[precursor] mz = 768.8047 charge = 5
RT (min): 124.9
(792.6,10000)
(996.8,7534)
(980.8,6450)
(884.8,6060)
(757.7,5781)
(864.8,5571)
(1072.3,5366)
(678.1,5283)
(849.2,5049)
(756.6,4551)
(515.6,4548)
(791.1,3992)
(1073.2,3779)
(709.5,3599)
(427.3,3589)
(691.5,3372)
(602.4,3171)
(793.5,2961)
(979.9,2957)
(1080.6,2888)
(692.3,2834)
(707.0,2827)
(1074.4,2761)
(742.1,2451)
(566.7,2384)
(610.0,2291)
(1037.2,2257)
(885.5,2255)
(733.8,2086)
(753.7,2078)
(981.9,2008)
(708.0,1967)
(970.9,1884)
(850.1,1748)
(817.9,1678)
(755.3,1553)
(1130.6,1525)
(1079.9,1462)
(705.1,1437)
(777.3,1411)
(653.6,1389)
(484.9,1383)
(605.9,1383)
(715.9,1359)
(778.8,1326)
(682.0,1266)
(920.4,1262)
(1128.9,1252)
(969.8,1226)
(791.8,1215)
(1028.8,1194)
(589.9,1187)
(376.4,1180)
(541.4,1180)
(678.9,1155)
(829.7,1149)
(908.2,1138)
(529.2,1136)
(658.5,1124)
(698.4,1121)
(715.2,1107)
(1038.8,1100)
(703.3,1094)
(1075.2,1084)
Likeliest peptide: (tmt)-ALEEK(tmt)PNN(deam)PEFSSGLAIAMYHLDNHPEK(tmt)
ID confidence: outside chance, 30%
Competing matches: (tmt)-ALEEK(tmt)PN(deam)NPEFSSGLAIAMYHLDNHPEK(tmt), outside chance, 25%; (tmt)-ALEEK(tmt)PNNPEFSSGLAIAMYHLDN(deam)HPEK(tmt), outside chance, 10%; (tmt)-ALEEK(tmt)PNNPEFSSGLAIAMYHLDNHPEK(tmt) with an M+1 precursor, outside chance, 5%
Peak assignments, taking the likeliest candidate:
792.6,y11++
996.8,b23+++
980.8,b14++
864.8,b11++
1072.3,b16++
849.2,y12++
515.6,b5++
427.3,y5++
691.5,y9++
602.4,y3
610.0,y8++
1037.2,b15++
484.9,y6++
969.8,y15++
376.4,y1
541.4,y7++

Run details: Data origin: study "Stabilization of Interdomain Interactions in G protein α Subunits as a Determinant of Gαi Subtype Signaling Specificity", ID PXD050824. The sample material stems from Homo sapiens. The peptides result from digestion with trypsin. Acquisition details: instrument Orbitrap Fusion, fragmentation CID. Fragment tolerance: 0.5 m/z.